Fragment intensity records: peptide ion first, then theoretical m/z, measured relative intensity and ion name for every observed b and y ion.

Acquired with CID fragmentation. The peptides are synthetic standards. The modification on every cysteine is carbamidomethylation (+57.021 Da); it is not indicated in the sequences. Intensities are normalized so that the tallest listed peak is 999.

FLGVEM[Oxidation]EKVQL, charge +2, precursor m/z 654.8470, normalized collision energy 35
  peak 260.16 32 y2
  peak 261.16 53 b2
  peak 318.18 42 b3
  peak 359.23 21 y3
  peak 382.20 42 y6++
  peak 417.25 64 b4
  peak 446.73 11 y7++
  peak 475.74 96 b8++
  peak 487.32 53 y4
  peak 496.26 74 y8++
  peak 524.77 85 y9++
  peak 546.29 64 b5
  peak 581.31 85 y10++
  peak 589.30 999 b10++
  peak 616.37 106 y5
  peak 693.33 21 b6
  peak 763.40 32 y6
  peak 822.37 32 b7
  peak 892.44 117 y7
  peak 950.47 74 b8
  peak 991.51 32 y8
  peak 1048.53 96 y9
  peak 1049.53 149 b9
  peak 1177.59 21 b10

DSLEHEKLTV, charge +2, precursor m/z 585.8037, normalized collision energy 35
  peak 203.07 20 b2
  peak 219.13 170 y2
  peak 316.15 40 b3
  peak 332.22 30 y3
  peak 363.71 50 y6++
  peak 420.20 20 b7++
  peak 428.23 70 y7++
  peak 445.19 60 b4
  peak 460.31 130 y4
  peak 476.74 180 b8++
  peak 484.77 190 y8++
  peak 527.26 999 b9++
  peak 528.29 549 y9++
  peak 711.29 160 b6
  peak 726.41 340 y6
  peak 839.39 240 b7
  peak 855.46 130 y7
  peak 952.47 330 b8
  peak 968.54 20 y8
  peak 1053.52 30 b9

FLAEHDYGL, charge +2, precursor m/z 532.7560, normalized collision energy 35
  peak 189.12 90 y2
  peak 261.16 260 b2
  peak 332.20 30 b3
  peak 352.19 30 y3
  peak 402.68 30 y7++
  peak 438.70 10 b7++
  peak 459.22 30 y8++
  peak 461.24 20 b4
  peak 467.21 100 y4
  peak 598.30 30 b5
  peak 604.27 60 y5
  peak 713.33 70 b6
  peak 733.32 90 y6
  peak 804.35 999 y7
  peak 876.39 270 b7
  peak 917.44 40 y8
  peak 933.41 230 b8

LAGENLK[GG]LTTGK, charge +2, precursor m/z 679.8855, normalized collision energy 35
  peak 204.13 60 y2
  peak 242.15 30 b3
  peak 305.18 200 y3
  peak 371.19 70 b4
  peak 406.23 410 y4
  peak 437.77 10 y7++
  peak 485.24 80 b5
  peak 494.79 100 y8++
  peak 519.31 549 y5
  peak 559.31 100 y9++
  peak 587.82 999 y10++
  peak 598.32 110 b6
  peak 623.34 629 y11++
  peak 761.45 549 y6
  peak 840.46 270 b7
  peak 874.54 240 y7
  peak 953.54 270 b8
  peak 988.58 400 y8
  peak 1054.59 170 b9
  peak 1117.62 50 y9
  peak 1155.64 120 b10
  peak 1174.64 190 y10
  peak 1212.66 50 b11
  peak 1245.68 20 y11

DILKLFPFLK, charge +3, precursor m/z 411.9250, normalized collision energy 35
  peak 229.12 100 b2
  peak 252.66 70 y4++
  peak 365.73 30 b6++
  peak 446.79 10 y7++
  peak 503.33 999 y8++
  peak 583.38 20 b5
  peak 730.45 20 b6
  peak 764.47 10 y6

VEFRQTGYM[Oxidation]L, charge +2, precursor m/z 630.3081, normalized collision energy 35
  peak 229.12 80 b2
  peak 279.14 270 y2
  peak 376.19 20 b3
  peak 442.20 150 y3
  peak 442.72 20 y7++
  peak 491.24 130 b8++
  peak 499.22 160 y4
  peak 516.25 140 y8++
  peak 532.29 190 b4
  peak 564.76 999 b9++
  peak 580.77 70 y9++
  peak 600.27 120 y5
  peak 660.35 140 b5
  peak 728.33 40 y6
  peak 761.39 380 b6
  peak 818.42 160 b7
  peak 884.43 70 y7
  peak 981.48 500 b8
  peak 1031.50 220 y8
  peak 1128.51 30 b9

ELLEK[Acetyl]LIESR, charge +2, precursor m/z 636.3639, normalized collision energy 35
  peak 243.13 170 b2
  peak 262.15 390 y2
  peak 356.22 50 b3
  peak 391.19 999 y3
  peak 394.24 20 y6++
  peak 458.76 80 y7++
  peak 485.26 50 b4
  peak 504.28 659 y4
  peak 515.30 430 y8++
  peak 571.84 40 y9++
  peak 617.36 549 y5
  peak 655.37 100 b5
  peak 768.45 210 b6
  peak 787.47 380 y6
  peak 881.53 360 b7
  peak 916.51 270 y7
  peak 1010.58 270 b8
  peak 1029.59 180 y8
  peak 1097.61 60 b9
  peak 1142.68 10 y9

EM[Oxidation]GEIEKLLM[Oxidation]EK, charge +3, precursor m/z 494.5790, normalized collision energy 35
  peak 147.11 20 y1
  peak 268.64 20 y4++
  peak 276.16 20 y2
  peak 277.09 20 b2
  peak 325.18 30 y5++
  peak 389.23 110 y6++
  peak 417.19 40 b7++
  peak 423.19 110 y3
  peak 453.75 190 y7++
  peak 463.15 60 b4
  peak 473.73 70 b8++
  peak 510.29 509 y8++
  peak 530.27 20 b9++
  peak 536.27 180 y4
  peak 574.82 110 y9++
  peak 576.23 30 b5
  peak 603.33 999 y10++
  peak 649.36 50 y5
  peak 668.31 10 b11++
  peak 676.84 20 y11++
  peak 705.28 20 b6
  peak 777.45 10 y6

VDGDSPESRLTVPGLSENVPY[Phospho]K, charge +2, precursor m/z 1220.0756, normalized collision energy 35
  peak 390.14 20 y2
  peak 487.20 480 y3
  peak 586.26 50 y4
  peak 700.28 60 b7
  peak 826.92 60 y14++
  peak 829.35 30 y6
  peak 870.43 150 b17++
  peak 916.38 110 y7
  peak 934.96 30 y16++
  peak 943.41 60 b9
  peak 983.49 90 y17++
  peak 1025.51 10 b20++
  peak 1027.00 569 y18++
  peak 1029.47 40 y8
  peak 1056.50 60 b10
  peak 1084.52 10 y19++
  peak 1086.49 80 y9
  peak 1113.03 539 y20++
  peak 1147.02 20 b21++
  peak 1157.54 120 b11
  peak 1183.54 999 y10
  peak 1256.61 619 b12
  peak 1282.61 70 y11
  peak 1353.66 20 b13
  peak 1383.66 60 y12
  peak 1410.69 20 b14
  peak 1496.74 30 y13
  peak 1523.77 90 b15
  peak 1610.80 20 b16
  peak 1652.84 20 y14
  peak 1739.87 120 y15
  peak 1853.89 40 b18
  peak 1952.96 410 b19